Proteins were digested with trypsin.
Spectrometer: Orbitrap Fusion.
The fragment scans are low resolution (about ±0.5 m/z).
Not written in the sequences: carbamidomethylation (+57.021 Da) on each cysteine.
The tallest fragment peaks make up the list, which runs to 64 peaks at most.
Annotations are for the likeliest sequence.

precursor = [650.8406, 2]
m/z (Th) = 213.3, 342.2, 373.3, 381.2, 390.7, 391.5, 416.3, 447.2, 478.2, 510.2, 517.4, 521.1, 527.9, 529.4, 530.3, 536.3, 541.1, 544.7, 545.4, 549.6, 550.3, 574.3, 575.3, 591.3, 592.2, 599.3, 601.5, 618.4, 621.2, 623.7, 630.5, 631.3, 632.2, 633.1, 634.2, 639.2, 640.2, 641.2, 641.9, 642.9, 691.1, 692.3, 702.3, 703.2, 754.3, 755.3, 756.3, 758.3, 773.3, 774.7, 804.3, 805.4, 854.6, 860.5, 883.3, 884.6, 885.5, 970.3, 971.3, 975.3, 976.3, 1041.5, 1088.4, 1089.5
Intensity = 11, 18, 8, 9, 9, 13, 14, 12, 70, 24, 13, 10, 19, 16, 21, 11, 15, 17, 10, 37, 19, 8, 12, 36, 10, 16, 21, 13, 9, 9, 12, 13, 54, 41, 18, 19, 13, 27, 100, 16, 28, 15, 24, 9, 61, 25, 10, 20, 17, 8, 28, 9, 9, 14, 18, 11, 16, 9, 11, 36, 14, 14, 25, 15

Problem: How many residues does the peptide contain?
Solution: 13 residues.

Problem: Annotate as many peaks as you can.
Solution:
416.3 → y4
530.3 → y5
702.3 → y7
773.3 → y8
860.5 → y9
975.3 → y10
1088.4 → y11
544.7 → y11++
213.3 → b2
599.3 → b6
885.5 → b9
510.2 → b5-H2O
601.5 → y12++ or y6
641.9 → parent-H2O++
703.2 → y7 iso1
976.3 → y10 iso1
1089.5 → y11 iso1

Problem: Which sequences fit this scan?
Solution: VLIDSATANPDGK
Confidence in the match: 99%
Not ruled out: none close

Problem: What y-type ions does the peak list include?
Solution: y4, y5, y7, y8, y9, y10 and y11.

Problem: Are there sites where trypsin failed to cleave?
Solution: No.

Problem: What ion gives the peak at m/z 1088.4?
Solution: Peak at m/z 1088.4, assigned y11: the last 11 residues (IDSATANPDGK), charge 1+.